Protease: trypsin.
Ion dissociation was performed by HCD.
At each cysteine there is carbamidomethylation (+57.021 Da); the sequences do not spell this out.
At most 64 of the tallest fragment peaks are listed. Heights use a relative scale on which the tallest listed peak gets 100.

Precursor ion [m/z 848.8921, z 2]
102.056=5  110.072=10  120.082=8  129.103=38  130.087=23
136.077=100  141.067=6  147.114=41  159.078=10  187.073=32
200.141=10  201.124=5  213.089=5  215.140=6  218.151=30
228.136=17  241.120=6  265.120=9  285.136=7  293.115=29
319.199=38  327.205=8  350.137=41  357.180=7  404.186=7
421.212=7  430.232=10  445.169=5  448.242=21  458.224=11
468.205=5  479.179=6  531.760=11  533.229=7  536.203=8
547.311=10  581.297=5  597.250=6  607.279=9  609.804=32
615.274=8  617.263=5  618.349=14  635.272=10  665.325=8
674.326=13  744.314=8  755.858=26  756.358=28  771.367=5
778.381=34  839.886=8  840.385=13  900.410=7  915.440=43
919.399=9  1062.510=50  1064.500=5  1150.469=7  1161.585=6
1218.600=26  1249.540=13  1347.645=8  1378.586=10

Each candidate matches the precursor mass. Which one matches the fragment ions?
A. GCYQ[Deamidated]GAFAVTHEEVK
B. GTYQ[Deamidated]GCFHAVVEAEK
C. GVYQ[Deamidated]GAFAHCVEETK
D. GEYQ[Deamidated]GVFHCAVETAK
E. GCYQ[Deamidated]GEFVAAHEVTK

The peptide is GEYQ[Deamidated]GVFHCAVETAK (D). In terms of matched b and y ions, the counts are 2 for A, 2 for B, 1 for C, 27 for D and 1 for E.

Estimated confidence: very high, 99%
Fragment ions:
  147.114 y1
  218.151 y2
  319.199 y3
  448.242 y4
  547.311 y5
  618.349 y6
  778.381 y7
  915.440 y8
  458.224 y8(2+)
  1062.510 y9
  531.760 y9(2+)
  1161.585 y10
  581.297 y10(2+)
  1218.600 y11
  609.804 y11(2+)
  1347.645 y12
  674.326 y12(2+)
  755.858 y13(2+)
  187.073 b2
  350.137 b3
  479.179 b4
  536.203 b5
  635.272 b6
  919.399 b8
  1150.469 b10
  1249.540 b11
  1378.586 b12
  129.103 y1-H2O
  130.087 y1-NH3
  200.141 y2-H2O
  201.124 y2-NH3
  430.232 y4-H2O
  665.325 y12-H2O(2+)
  617.263 b6-H2O
  159.078 a2
  607.279 a6
  839.886 parent-H2O(2+)
  840.385 parent-NH3(2+)
  265.120 EY-CO internal
  285.136 FH internal
  293.115 EY internal
  445.169 FHC internal
  468.205 HCAV internal
  102.056 imm(E)
  110.072 imm(H)
  120.082 imm(F)
  136.077 imm(Y)
  756.358 y13(2+) M+1